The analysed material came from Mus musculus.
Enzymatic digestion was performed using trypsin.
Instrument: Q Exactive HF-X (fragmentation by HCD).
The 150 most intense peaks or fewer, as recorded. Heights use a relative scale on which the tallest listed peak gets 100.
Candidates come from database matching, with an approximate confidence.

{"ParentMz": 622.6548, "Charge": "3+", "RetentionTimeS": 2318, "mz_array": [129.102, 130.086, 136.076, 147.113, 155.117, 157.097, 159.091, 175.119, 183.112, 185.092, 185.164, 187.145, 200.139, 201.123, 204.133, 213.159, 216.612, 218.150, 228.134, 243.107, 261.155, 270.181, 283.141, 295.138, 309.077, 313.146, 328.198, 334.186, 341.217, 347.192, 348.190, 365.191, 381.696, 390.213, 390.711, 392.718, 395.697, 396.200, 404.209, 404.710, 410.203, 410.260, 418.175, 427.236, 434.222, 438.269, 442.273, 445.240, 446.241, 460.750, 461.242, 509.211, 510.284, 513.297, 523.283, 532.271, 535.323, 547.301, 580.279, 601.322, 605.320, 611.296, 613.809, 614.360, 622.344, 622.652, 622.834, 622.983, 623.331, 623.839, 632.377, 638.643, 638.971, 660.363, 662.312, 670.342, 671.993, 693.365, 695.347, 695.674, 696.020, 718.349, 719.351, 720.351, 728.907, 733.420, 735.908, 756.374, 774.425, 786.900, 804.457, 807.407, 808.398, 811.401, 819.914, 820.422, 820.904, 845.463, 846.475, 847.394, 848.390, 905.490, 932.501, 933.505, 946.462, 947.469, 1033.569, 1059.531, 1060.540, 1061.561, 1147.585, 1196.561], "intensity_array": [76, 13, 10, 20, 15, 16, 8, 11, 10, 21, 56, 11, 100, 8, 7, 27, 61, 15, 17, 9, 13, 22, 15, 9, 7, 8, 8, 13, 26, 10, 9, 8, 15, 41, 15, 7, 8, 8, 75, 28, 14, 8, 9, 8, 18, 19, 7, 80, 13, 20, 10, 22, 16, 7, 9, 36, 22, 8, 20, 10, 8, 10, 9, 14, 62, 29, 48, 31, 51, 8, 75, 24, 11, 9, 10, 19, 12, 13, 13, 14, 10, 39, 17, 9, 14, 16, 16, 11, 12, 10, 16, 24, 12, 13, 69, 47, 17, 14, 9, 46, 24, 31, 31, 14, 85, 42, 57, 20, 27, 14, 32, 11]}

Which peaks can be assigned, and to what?
- y1-H2O, 129.10
- y1-NH3, 130.09
- y1, 147.11
- immonium W, 159.09
- a2, 200.14
- y2, 204.13
- b2, 228.13
- y3, 261.16
- y4, 348.19
- b7-NH3^2, 395.70
- b7-NH3^2+i, 396.20
- b7^2, 404.21
- b7^2+i, 404.71
- y5, 445.24
- y5+i, 446.24
- b8^2, 460.75
- b9^2, 510.28
- y6, 532.27
- p^3, 622.65
- p^3+i, 622.98
- b6, 670.34
- y7, 718.35
- y7+i, 719.35
- y7+2i, 720.35
- b7, 807.41
- y15-NH3^2, 811.40
- y15^2, 819.91
- y15^2+i, 820.42
- y8, 847.39
- y8+i, 848.39
- y9, 946.46
- y9+i, 947.47

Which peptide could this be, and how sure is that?
NIKENAHIVEWSPSGGK (prob. 99%)
Probably co-isolated: LVGATATPPPPPK, charge 2, m/z 623.36; its peaks: b2 213.16, b3 270.18, b4 341.22, y4 438.27, y5 535.32, y6 632.38, y7 733.42, y8 804.46, y11 1033.57